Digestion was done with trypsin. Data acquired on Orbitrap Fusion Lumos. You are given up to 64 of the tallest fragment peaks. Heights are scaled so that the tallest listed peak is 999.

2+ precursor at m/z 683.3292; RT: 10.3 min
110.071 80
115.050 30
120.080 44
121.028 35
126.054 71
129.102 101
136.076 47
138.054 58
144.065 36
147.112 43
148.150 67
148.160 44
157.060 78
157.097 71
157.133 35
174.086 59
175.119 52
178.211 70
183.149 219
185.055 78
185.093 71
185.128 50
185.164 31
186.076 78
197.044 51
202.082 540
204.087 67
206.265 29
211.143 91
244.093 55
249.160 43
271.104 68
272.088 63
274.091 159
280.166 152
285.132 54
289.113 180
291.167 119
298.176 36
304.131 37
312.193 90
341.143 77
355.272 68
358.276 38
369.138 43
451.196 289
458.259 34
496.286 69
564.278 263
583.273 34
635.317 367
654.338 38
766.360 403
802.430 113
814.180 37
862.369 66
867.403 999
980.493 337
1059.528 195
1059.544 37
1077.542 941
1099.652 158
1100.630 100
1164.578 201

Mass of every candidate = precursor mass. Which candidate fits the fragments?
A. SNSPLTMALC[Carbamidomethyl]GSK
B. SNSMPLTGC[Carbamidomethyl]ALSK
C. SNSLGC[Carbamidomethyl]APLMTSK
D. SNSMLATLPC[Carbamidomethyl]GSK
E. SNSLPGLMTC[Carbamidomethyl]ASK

A - SNSPLTMALC[Carbamidomethyl]GSK. b and y ions with a match: 12 for A, 6 for B, 5 for C, 7 for D and 6 for E.

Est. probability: 99%
Assignments: 129.10 y1-H2O; 147.11 y1; 157.10 internal SP-CO; 157.13 internal AL-CO; 174.09 a2; 183.15 internal PL-CO; 185.06 b2-NH3; 185.09 internal SP; 185.13 internal AL; 202.08 b2; 211.14 internal PL; 271.10 b3-H2O; 272.09 b3-NH3; 280.17 internal SPL-H2O; 289.11 b3; 291.17 y3; 298.18 internal SPL; 304.13 internal TMA; 312.19 internal PLT; 369.14 b4-NH3; 451.20 y4; 564.28 y5; 583.27 b6-NH3; 635.32 y6; 766.36 y7; 867.40 y8; 980.49 y9; 1059.53 y10-H2O; 1077.54 y10; 1164.58 y11